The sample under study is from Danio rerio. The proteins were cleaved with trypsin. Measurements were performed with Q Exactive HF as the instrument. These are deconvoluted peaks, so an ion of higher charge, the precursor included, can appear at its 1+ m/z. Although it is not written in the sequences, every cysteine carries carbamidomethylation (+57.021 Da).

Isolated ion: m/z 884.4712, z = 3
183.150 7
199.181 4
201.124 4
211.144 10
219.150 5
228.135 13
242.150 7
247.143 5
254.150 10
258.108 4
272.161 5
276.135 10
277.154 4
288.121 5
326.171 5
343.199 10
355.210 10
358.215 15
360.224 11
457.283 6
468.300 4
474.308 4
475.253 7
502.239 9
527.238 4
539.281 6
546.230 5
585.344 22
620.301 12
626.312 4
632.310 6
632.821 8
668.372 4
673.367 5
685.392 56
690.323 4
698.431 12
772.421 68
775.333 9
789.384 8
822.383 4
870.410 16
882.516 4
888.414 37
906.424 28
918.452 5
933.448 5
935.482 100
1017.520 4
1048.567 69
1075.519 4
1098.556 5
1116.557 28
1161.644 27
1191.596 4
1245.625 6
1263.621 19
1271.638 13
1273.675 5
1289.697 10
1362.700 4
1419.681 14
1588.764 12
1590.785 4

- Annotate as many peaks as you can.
  y3 at 360.224 | y4 at 475.253 | y6 at 685.392 | y7 at 772.421 | y8 at 935.482 | y9 at 1048.567 | y10 at 1161.644 | y11 at 1289.697 | b3 at 272.161 | b4 at 343.199 | b9 at 906.424 | b11 at 1116.557 | b12 at 1263.621 | b13 at 1362.700 | y6-NH3 at 668.372 | y8-NH3 at 918.452 | b3-H2O at 254.150 | b8-H2O at 775.333 | b9-H2O at 888.414 | b11-H2O at 1098.556 | b12-H2O at 1245.625 | int(IP-CO) at 183.150 | int(IP) at 211.144 | int(FV-CO) at 219.150 | int(VQ) at 228.135 | int(QL) at 242.150 | int(FV) at 247.143 | int(LY) at 277.154 | int(PLD) at 326.171 | int(PLF) at 358.215 | int(PLFV) at 457.283 | int(PLDNV) at 539.281 | int(PLFVQ) at 585.344

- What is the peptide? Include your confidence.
  GTIASM(+15.99)DTIPLFVQLLYSPLDNVK, probability 99%

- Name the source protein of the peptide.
  Junction plakoglobin a (jupa, Q9PVF7), residues 566 to 589.

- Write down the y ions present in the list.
  y3, y4, y6, y7, y8, y9, y10 and y11.